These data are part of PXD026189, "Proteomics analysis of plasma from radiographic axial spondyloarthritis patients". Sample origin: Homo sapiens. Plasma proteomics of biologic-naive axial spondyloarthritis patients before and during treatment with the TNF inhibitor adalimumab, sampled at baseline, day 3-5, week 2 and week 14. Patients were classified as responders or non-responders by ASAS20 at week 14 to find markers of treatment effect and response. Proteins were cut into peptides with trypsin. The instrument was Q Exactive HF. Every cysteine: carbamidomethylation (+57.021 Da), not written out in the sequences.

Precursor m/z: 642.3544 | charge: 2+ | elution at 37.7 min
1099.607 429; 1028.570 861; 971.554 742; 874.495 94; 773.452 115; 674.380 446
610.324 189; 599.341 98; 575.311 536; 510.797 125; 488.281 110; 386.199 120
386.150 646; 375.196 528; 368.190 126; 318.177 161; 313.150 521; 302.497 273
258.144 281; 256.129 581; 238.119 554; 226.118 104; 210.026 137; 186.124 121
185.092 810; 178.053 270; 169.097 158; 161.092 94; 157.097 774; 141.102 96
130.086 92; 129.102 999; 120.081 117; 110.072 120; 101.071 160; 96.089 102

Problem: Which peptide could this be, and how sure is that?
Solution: SPAGPTVVSIGGGKG - 99%

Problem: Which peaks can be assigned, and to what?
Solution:
318.177 y4
375.196 y5
488.281 y6
575.311 y7
674.380 y8
773.452 y9
874.495 y10
971.554 y11
1028.570 y12
1099.607 y13
185.092 b2
256.129 b3
313.150 b4
610.324 b7
186.124 y2-H2O
238.119 b3-H2O
157.097 a2
141.102 int PA-CO
169.097 int PA
226.118 int PAG
258.144 int SIG